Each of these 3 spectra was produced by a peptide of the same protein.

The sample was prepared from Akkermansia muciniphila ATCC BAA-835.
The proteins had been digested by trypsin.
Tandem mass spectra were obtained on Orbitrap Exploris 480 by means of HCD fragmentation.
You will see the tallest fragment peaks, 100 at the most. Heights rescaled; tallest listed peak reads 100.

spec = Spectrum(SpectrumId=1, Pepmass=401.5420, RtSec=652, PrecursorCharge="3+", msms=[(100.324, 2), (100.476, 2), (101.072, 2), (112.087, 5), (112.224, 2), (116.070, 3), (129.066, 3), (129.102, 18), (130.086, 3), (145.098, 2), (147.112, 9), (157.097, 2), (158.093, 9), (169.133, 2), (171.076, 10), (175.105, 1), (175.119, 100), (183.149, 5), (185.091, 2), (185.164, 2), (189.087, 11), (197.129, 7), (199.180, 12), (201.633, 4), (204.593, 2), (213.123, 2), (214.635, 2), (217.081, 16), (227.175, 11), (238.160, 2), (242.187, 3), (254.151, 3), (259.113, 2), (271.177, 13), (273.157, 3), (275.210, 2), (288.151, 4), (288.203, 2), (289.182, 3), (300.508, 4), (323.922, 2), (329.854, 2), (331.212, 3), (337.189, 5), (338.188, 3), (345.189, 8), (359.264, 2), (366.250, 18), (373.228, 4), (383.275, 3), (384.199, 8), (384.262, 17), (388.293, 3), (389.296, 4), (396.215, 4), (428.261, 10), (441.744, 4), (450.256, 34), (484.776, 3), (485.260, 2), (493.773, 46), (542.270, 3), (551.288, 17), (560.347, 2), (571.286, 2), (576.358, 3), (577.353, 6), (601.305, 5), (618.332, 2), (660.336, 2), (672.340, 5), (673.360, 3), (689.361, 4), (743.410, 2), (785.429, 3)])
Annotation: y1+ +R (175.12), y3++ +AR (201.63), y5+ +SE (618.33), y6+ +A (689.36), y6++ (345.19), y8++ +PL (450.26), y8+++ (300.51), y9++ +S (493.77), y10++ +D (551.29), b2+ +TD (217.08), y1-NH3+ (158.09), y5-NH3+ (601.31), y6-NH3+ (672.34), y7-NH3+ (785.43), y8-NH3++ (441.74), y9-NH3++ (485.26), a2+ (189.09), internal-SP-CO (157.10), internal-SP (185.09), immonium R-NH3 (112.09)
Interpretation: TDSPLASEARR (confidence 99%)

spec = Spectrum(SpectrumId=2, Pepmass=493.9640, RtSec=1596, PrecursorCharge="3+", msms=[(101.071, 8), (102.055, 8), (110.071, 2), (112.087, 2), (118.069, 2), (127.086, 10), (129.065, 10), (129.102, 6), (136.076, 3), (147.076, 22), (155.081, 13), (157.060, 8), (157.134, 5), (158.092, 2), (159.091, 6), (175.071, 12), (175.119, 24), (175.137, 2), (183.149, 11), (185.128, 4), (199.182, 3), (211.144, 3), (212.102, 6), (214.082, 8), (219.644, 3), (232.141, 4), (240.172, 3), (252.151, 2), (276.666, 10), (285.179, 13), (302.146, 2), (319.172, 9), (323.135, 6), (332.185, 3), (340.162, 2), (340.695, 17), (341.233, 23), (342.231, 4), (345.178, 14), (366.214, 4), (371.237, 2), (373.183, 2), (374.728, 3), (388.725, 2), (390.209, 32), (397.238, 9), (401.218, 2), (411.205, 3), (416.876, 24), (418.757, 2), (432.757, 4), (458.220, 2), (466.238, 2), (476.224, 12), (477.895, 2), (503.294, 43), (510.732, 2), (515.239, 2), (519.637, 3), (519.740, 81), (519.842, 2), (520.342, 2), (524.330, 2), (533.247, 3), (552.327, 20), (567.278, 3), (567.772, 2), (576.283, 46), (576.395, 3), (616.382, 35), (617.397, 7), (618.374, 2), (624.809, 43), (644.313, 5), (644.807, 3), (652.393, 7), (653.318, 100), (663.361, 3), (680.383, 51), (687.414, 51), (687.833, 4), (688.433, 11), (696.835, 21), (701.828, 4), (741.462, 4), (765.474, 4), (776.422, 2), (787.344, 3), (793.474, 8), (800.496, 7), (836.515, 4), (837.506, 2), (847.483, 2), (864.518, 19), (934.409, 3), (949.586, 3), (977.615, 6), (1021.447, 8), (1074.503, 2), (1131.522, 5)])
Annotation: y1+ +R (175.12), y2+ +G (232.14), y3+ +S (319.17), y4+ +A (390.21), y5+ +I (503.29), y5++ (252.15), y6+ +I (616.38), y7+ +A (687.41), y8+ +L (800.50), b3+ +RIA (341.23), b4++ +P (219.64), b5+ +N (552.33), b5++ (276.67), b6+ +Q (680.38), b6++ (340.70), b7+ +L (793.47), b7++ (397.24), b8++ +A (432.76), y1-NH3+ (158.09), y3-NH3+ (302.15), y4-NH3+ (373.18), b2-NH3++ (127.09), b6-NH3+ (663.36), b6-NH3++ (332.19), b7-NH3++ (388.73), b8-NH3+ (847.48), a5+ (524.33), a6+ (652.39), a7+ (765.47), internal-PNQ (340.16), immonium Q (101.07), immonium R-NH3 (112.09)
Interpretation: RIAPNQLAIIASGR (confidence 99%)

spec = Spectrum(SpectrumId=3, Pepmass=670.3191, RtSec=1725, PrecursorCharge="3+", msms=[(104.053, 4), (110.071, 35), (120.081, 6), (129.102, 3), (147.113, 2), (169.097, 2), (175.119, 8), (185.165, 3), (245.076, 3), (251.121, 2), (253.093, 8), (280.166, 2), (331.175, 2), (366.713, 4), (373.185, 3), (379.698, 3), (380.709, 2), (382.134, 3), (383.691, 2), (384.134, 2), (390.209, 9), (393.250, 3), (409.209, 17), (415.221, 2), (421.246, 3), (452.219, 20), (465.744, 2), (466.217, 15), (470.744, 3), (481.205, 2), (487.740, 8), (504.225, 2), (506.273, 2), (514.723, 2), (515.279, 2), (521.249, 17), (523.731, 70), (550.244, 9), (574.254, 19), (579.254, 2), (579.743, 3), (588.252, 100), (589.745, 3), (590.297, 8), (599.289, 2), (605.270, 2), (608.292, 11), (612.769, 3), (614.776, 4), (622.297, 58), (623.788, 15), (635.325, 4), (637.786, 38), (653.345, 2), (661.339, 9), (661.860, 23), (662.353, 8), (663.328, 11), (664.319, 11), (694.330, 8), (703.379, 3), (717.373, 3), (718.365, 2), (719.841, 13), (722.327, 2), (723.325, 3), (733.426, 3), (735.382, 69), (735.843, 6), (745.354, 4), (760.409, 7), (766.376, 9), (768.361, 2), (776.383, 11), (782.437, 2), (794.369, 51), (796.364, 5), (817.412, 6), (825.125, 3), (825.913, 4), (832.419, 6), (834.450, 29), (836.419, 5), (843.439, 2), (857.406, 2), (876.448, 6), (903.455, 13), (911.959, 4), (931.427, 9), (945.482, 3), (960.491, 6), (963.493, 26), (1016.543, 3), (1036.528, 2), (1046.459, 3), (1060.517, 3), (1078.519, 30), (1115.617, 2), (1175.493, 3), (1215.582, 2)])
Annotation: y1+ +R (175.12), y3+ +SQ (390.21), y4+ +M (521.25), y5+ +T (622.30), y6+ +L (735.38), y7+ +V (834.45), y8+ +E (963.49), y9+ +D (1078.52), y10+ +H (1215.58), y10++ (608.29), b4+ (550.24), b5+ +I (663.33), b6+ +M (794.37), b7+ +H (931.43), b7++ (466.22), b8+ +D (1046.46), b8++ (523.73), b9+ +E (1175.49), b9++ (588.25), b10++ +V (637.79), b11++ +L (694.33), y3-NH3+ (373.19), y4-NH3+ (504.23), y5-NH3+ (605.27), y6-H2O+ (717.37), y8-H2O+ (945.48), y9-H2O+ (1060.52), y10-H2O++ (599.29), y14-NH3++ (857.41), b8-H2O++ (514.72), b9-NH3++ (579.74), b12-H2O++ (735.84), a2+ (251.12), a6+ (766.38), precursor-H2O+++ (664.32), internal-DE (245.08), internal-HD (253.09), internal-HDE (382.13), internal-MHD (384.13), internal-HDEV (481.21), immonium M (104.05), immonium H (110.07), immonium F (120.08)
Interpretation: FMRDIMHDEVLTMSQR (confidence 99%)

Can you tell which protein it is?
Ferredoxin (Amuc_1611, B2ULY7).

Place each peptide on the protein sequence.
TDSPLASEARR (95-105), FMRDIMHDEVLTMSQR (177-192), RIAPNQLAIIASGR (326-339).

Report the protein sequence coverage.
41 of 560 amino acid residues (7%).